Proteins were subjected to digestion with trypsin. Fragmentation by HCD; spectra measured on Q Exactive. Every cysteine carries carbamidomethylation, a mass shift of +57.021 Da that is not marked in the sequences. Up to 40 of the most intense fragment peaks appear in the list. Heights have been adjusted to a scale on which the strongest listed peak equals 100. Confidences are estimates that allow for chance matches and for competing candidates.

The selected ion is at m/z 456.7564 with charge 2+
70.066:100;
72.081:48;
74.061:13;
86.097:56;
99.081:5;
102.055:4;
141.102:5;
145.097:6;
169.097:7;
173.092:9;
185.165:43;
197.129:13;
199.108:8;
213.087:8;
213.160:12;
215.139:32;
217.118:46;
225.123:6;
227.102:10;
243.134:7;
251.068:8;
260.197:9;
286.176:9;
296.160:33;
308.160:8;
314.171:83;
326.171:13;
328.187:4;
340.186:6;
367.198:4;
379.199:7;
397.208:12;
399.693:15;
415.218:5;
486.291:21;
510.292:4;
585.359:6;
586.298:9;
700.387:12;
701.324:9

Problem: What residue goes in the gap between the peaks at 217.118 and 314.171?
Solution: The step is 97.053; proline (P) has residue mass 97.053 and matches it.

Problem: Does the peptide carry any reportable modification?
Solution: No, none.

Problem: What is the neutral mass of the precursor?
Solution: The calculation (m/z − 1.00728) × 2 returns 911.498 Da.

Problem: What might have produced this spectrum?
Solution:
1. EITALAPPT (confidence 0.99)

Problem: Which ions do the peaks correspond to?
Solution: y2 (217.118), y3 (314.171), b2 (243.134), b4 (415.218), y2-H2O (199.108), y3-H2O (296.160), y4-H2O (367.198), b2-H2O (225.123), b3-H2O (326.171), b4-H2O (397.208), b5-H2O (510.292), a1 (102.055), a2 (215.139), int. AP-CO (141.102), int. TA-CO (145.097), int. AP (169.097), int. TA (173.092), int. ITA (286.176), immonium P (70.066), immonium T (74.061), immonium L/I (86.097)

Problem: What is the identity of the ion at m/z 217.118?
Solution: The peak at m/z 217.118 belongs to y2, i.e. the last 2 residues (PT), charge 1+.

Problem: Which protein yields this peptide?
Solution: Actin (PLOB_00035837, A0ABN8MVY4), residues 317 to 325 (other genes whose proteins hold it: 4).

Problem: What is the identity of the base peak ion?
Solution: m/z 70.066 is immonium P: the immonium ion of proline.